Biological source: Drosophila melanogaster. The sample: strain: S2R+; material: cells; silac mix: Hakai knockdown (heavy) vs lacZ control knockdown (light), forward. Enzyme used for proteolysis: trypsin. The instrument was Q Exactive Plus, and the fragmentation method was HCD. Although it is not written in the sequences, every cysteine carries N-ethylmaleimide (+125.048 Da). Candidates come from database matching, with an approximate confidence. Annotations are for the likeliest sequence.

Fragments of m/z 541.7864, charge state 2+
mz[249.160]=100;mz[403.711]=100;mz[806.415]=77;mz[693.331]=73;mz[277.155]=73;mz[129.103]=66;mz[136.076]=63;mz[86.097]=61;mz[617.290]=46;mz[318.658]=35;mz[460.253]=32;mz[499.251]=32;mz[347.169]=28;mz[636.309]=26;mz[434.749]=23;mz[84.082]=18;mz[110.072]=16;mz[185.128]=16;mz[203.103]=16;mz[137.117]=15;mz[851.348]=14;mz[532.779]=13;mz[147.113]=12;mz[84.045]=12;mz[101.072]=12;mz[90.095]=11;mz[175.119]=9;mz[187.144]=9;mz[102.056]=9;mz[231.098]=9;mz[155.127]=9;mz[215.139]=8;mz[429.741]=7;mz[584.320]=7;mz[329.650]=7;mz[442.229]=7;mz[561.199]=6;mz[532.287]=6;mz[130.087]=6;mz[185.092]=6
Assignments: 185.128: y_1 +R[Label:13C(6)15N(4)] | 442.229: y_3 +QE | 499.251: y_4 +G | 636.309: y_5 +H | 318.658: y_5(2+) | 693.331: y_6 +G | 347.169: y_6(2+) | 806.415: y_7 +L | 403.711: y_7(2+) | 460.253: y_8(2+) +L | 277.155: b_2 +YL | 584.320: b_5 +LGH | 249.160: a_2 | 532.779: parent-H2O(2+) | 84.045: Imm-E-H2O | 86.097: Imm-L/I | 101.072: Imm-Q | 102.056: Imm-E | 110.072: Imm-H | 136.076: Imm-Y
Candidate peptides:
- YLLGHGQER[Label:13C(6)15N(4)], 99%
Modified residues: a heavy SILAC label on R9
Theoretical neutral mass: 1081.5544 Da
Mass error: +3.5 ppm
Cleavages seen: 7 of 8
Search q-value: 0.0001
Species: Drosophila melanogaster
Neutral mass: 1081.558 Da
Order not fixed by the main ion series: Q7-E8